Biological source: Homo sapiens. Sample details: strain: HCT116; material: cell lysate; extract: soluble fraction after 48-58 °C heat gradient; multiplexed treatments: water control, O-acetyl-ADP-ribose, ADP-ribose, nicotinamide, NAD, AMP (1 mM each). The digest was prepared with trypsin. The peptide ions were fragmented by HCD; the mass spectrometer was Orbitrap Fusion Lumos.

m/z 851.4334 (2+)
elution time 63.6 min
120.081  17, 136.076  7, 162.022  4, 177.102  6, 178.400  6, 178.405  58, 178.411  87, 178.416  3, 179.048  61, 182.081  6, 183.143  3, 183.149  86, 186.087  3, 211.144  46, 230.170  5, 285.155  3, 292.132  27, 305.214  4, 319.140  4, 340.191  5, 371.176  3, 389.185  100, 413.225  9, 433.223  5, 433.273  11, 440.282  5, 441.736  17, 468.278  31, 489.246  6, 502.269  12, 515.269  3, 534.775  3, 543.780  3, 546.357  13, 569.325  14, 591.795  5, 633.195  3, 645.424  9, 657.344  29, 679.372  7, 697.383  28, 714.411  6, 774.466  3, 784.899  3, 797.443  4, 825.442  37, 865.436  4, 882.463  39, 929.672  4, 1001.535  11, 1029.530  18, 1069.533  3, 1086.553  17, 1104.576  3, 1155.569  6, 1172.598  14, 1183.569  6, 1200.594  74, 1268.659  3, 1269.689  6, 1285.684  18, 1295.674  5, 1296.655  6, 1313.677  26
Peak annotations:
- y1, 179.048
- y2, 292.132
- y3, 389.185
- y4, 502.269
- b1, 468.278
- b2, 569.325
- b3, 697.383
- b4, 825.442
- b5, 882.463
- b6, 1029.530
- b7, 1086.553
- b8, 1200.594
- b9, 1313.677
- y3-H2O, 371.176
- b3-H2O, 679.372
- b5-NH3, 865.436
- b7-NH3, 1069.533
- b8-NH3, 1183.569
- b9-H2O, 1295.674
- b9-NH3, 1296.655
- a1, 440.282
- a4, 797.443
- a6, 1001.535
- a8, 1172.598
- a9, 1285.684
- int LP-CO, 183.149
- int QG, 186.087
- int LP, 211.144
- int GNL, 285.155
- int FGN, 319.140
- immonium F, 120.081
- immonium Y, 136.076
- tag ion, 305.214
Assignment: (tmtpro)-YTQQGFGNLPIC(cam), probability 99%
PTMs: a TMTpro tag on the N-terminus and carbamidomethylation on C12 | Formula: C70[13C]7H117N17[15N]2O22S | Calculated monoisotopic mass: 1700.8517 Da | Error: +0.3 ppm | Share of listed intensity explained: 69% | Bonds covered: 11 of 11 | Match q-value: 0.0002 | Protein: Monofunctional C1-tetrahydrofolate synthase, mitochondrial (MTHFD1L, Q6UB35) | Species: Homo sapiens | Residues the ladder does not order: none